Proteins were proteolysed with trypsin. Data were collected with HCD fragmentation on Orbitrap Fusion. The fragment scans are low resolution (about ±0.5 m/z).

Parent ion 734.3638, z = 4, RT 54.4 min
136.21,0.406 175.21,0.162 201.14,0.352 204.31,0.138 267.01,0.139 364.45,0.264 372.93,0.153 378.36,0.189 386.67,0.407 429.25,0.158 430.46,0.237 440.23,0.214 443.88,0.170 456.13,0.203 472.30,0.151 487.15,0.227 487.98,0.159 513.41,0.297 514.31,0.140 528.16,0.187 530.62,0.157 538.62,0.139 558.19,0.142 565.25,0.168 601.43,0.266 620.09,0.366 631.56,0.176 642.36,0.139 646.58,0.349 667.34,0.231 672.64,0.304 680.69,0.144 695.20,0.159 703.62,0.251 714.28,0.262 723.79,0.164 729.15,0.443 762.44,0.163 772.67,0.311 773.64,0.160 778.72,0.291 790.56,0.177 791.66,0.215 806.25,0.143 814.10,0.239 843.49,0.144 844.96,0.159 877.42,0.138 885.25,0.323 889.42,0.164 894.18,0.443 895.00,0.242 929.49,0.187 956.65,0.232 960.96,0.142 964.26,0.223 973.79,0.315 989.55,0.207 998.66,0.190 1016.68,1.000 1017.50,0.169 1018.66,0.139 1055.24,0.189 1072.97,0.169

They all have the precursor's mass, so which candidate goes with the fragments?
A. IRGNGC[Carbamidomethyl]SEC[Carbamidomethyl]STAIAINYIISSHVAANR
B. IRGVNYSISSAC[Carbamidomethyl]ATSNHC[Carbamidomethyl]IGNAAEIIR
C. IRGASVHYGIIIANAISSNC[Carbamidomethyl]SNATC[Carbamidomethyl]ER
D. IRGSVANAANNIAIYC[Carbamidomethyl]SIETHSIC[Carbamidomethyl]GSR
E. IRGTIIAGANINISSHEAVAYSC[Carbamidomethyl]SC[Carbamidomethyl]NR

Chosen: B (IRGVNYSISSAC[Carbamidomethyl]ATSNHC[Carbamidomethyl]IGNAAEIIR).

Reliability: 0.99
Fragment assignments:
y1 +R: 175.21
y3^2+ +II: 201.14
y5 +AE: 601.43
y6 +A: 672.64
y8 +GN: 843.49
y9 +I: 956.65
y14^2+: 778.72
y15^2+ +A: 814.10
y16^2+ +C[Carbamidomethyl]: 894.18
y17^2+ +A: 929.49
y17^3+: 620.09
y19^2+ +SS: 1016.68
y25^3+: 889.42
b6: 703.62
b7 +S: 790.56
immonium Y: 136.21